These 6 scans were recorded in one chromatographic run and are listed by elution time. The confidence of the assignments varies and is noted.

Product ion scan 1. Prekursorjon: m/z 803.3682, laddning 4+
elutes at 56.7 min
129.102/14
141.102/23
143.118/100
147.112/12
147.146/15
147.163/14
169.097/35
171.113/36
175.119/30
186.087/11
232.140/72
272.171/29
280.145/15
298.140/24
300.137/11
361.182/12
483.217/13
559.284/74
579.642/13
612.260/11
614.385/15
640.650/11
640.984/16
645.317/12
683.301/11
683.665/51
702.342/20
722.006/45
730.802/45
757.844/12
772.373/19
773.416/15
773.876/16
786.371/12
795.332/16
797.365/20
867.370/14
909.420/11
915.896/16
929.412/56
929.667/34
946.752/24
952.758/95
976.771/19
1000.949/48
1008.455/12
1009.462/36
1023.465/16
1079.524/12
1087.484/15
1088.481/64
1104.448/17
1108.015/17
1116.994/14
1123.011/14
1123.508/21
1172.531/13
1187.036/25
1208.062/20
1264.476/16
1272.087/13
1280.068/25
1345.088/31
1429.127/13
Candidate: GGAPAEGE(-h2o)GAAETLPEASRAVENGC(cam)C(cam)TPKEGR - 0.15; else GGAPAEGEGAAE(-h2o)TLPEASRAVENGC(cam)C(cam)TPKEGR - 0.15; else GGAPAEGEGAAET(-h2o)LPEASRAVENGC(cam)C(cam)TPKEGR - 0.10
Peak identities, taking the likeliest candidate:
ion	m/z
y1+	175.119
b3+	186.087
y2+	232.140
internal PAE	298.140
y3+	361.182
b6+	483.217
y28+++	976.771
y18-NH3++	1000.949
b22-NH3++	1008.455
y18++	1009.462
y20-NH3++	1108.015
y21-NH3++	1172.531
y22-NH3++	1208.062
y24-NH3++	1272.087
y27++	1429.127

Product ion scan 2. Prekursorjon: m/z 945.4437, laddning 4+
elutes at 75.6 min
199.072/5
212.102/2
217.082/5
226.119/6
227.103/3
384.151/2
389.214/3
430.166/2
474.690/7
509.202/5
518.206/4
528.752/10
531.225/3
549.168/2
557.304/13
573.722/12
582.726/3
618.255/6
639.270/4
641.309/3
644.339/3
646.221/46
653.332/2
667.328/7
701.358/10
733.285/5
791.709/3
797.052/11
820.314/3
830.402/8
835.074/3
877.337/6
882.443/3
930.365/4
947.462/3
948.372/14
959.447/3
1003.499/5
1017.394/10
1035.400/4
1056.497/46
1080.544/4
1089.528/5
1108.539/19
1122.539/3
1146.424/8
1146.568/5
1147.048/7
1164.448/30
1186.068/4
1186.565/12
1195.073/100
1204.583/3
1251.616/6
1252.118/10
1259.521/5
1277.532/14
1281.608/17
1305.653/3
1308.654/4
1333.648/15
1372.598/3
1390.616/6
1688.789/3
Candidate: SPSM(ox)AQDSGASELLPNGDLEKRSE(-h2o)PQPEEGSPAGGQK - 0.35; else SPSM(ox)AQDSGASELLPNGDLEKRS(-h2o)EPQPEEGSPAGGQK - 0.25; else SPSM(ox)AQDSGASELLPNGDLE(-h2o)KRSEPQPEEGSPAGGQK - 0.05; else PSSM(ox)AQDSGASELLPNGDLEKRS(-h2o)EPQPEEGSPAGGQK - 0.05
Peak identities, taking the likeliest candidate:
ion	m/z
internal SE(-h2o)	199.072
internal PN	212.102
internal SE	217.082
internal PQ	226.119
internal PE	227.103
internal PNGD	384.151
y4+	389.214
y11++	528.752
internal PSM(ox)AQ	531.225
y6+	557.304
b6+	618.255
y13++	641.309
y7+	644.339
y8+	701.358
b7+	733.285
y23+++	797.052
b8+	820.314
y9+	830.402
b9+	877.337
y17++	882.443
b10-H2O+	930.365
b10+	948.372
y10+	959.447
y19++	1003.499
b11-H2O+	1017.394
b11+	1035.400
y11+	1056.497
y21++	1089.528
b12+	1164.448
y23-H2O++	1186.068
y23-NH3++	1186.565
y23++	1195.073
y24++	1251.616
y24++ 13C	1252.118
b13-H2O+	1259.521
b13+	1277.532
y13+	1281.608
b14-H2O+	1372.598
b14+	1390.616

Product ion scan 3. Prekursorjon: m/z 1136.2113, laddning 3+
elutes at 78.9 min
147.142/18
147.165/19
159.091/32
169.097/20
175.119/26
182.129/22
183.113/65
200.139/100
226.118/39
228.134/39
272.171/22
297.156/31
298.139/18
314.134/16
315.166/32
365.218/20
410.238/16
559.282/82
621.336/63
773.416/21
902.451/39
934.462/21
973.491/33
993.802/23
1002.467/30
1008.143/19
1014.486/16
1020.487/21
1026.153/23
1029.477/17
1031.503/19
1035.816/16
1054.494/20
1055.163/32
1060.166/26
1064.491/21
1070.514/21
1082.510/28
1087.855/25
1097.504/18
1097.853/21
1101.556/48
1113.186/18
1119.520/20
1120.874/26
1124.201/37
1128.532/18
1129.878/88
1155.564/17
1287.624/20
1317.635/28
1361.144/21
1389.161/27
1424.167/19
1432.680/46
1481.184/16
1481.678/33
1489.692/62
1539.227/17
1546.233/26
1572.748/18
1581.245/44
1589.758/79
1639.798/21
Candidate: RSEPQPEEGSPAGGQKGGAPAEGEGAAETLPEASR via the M+2 peak - 0.90
Peak identities:
ion	m/z
y1+	175.119
internal PAG	226.118
internal GAPA	297.156
internal PAE	298.139
internal SEP	314.134
y5+	559.282
y7+	773.416
y8+	902.451
y9+	973.491
y33+++	1054.494
y23++	1070.514
b10+	1097.504
y11+	1101.556
prec-NH3+++	1129.878
y13+	1287.624
b15-H2O+	1489.692
y33-NH3++	1572.748
y33++	1581.245

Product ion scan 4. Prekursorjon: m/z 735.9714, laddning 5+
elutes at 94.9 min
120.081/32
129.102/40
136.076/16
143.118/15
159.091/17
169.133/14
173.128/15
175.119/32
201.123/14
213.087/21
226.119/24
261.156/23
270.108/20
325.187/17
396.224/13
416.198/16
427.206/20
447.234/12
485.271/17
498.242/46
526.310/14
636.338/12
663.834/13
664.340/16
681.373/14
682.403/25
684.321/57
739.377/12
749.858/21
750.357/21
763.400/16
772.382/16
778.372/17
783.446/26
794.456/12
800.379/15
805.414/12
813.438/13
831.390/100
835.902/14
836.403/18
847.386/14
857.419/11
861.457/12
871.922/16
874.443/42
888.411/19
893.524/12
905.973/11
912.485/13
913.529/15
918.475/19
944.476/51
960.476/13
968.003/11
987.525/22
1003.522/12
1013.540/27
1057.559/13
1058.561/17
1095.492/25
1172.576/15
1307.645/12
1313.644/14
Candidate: VTVEHPDKLEEK(cm)FPQVAATGDGPDIIFWAHDR - 0.35; else VTVEHPDK(cm)LEEKFPQVAATGDGPDIIFWAHDR - 0.35
Peak identities, taking the likeliest candidate:
ion	m/z
imm F	120.081
imm W	159.091
a2+	173.128
y1+	175.119
b2+	201.123
internal PD	213.087
internal PQ	226.119
internal DGP	270.108
internal PQV	325.187
internal PQVA	396.224
y6++	416.198
y3+	427.206
y4+	498.242
y11++	663.834
y11++ 13C	664.340
y5+	684.321
y13++	749.858
y13++ 13C	750.357
b7+	778.372
y14++	800.379
y6+	831.390
y15++	835.902
y15++ 13C	836.403
y7+	944.476
b16++	968.003
b17++	1003.522
y8+	1057.559
y8+ 13C	1058.561
y9+	1172.576

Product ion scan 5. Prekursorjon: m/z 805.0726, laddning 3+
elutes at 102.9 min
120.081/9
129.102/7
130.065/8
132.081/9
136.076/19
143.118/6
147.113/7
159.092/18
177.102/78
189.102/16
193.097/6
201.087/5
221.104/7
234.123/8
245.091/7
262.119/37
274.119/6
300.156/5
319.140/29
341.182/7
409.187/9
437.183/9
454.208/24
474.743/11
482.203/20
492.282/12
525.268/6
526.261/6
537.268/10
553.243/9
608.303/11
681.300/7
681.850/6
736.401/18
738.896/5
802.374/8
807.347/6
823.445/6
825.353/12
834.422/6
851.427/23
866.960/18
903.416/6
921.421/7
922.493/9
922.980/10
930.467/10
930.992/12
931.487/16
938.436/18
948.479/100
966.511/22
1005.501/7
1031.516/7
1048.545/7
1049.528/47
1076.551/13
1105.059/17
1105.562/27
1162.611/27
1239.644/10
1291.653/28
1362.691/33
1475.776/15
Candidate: (cam)-FGGYAQSGLLAEITPDKAFQDK - 0.85
Peak identities:
ion	m/z
imm F	120.081
y1-H2O+	129.102
imm Y	136.076
y1+	147.113
a1+	177.102
internal AE	201.087
a2+	234.123
b2+	262.119
b3+	319.140
internal PDK	341.182
a4+	454.208
y8++	474.743
b4+	482.203
y9++	525.268
y4+	537.268
b5+	553.243
y5+	608.303
b6+	681.300
y12++	681.850
y6+	736.401
b8-H2O+	807.347
y15++	823.445
b8+	825.353
y7+	851.427
y16++	866.960
y8-H2O+	930.467
y17++	930.992
y17++ 13C	931.487
b9+	938.436
y8+	948.479
y18++	966.511
y9-H2O+	1031.516
y9+	1049.528
y21++	1105.059
y21++ 13C	1105.562
y10+	1162.611
y11+	1291.653
y12+	1362.691
y13+	1475.776

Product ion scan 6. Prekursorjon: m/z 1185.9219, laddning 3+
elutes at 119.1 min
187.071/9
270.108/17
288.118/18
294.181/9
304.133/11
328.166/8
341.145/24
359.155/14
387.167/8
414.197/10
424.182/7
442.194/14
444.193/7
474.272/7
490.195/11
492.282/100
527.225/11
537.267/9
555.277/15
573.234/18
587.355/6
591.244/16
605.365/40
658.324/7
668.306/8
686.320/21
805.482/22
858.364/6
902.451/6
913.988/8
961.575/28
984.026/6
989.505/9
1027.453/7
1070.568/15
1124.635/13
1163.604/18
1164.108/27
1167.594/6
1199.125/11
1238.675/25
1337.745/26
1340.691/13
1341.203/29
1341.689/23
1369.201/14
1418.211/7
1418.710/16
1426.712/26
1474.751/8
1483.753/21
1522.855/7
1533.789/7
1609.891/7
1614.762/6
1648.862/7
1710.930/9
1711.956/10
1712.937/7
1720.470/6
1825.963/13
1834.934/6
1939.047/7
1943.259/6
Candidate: GETAMTINGPWAWSNIDTSK(cm)VNYGVTVLPTFK - 0.70
Peak identities:
ion	m/z
b2+	187.071
b3-H2O+	270.108
b3+	288.118
y2+	294.181
internal TAM	304.133
b4-H2O+	341.145
b4+	359.155
y4-H2O+	474.272
b5+	490.195
y4+	492.282
b6-H2O+	573.234
y5-H2O+	587.355
b6+	591.244
y5+	605.365
b7-H2O+	686.320
y7+	805.482
b9-NH3+	858.364
y16++	913.988
y9+	961.575
y10+	1124.635
y20++	1164.108
y11+	1238.675
y12+	1337.745
y25-NH3++	1418.211
y25-NH3++ 13C	1418.710
y25++	1426.712
y26-NH3++	1474.751
y27++	1533.789

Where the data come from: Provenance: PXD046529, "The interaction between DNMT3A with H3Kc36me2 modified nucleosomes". The sample was obtained from Homo sapiens. DNMT3A1(1-427):H3Kc36me2 nucleosome complex cross-linked with EDC/sulfo-NHS, high-MW SDS-PAGE bands excised, trypsin digested, StageTip desalted; EASY-Spray 50 cm C18 nanoLC, Orbitrap Fusion Lumos, DDA, HCD, high/high acquisition. Recorded for this sample: material: recombinant DNMT3A1 (1-427) in complex with H3Kc36me2 nucleosomes; treatment: EDC/sulfo-NHS cross-linking; extract: gel bands above DNMT3A1 1-427, tryptic digest. The protease used was trypsin. Measured on Orbitrap Fusion Lumos.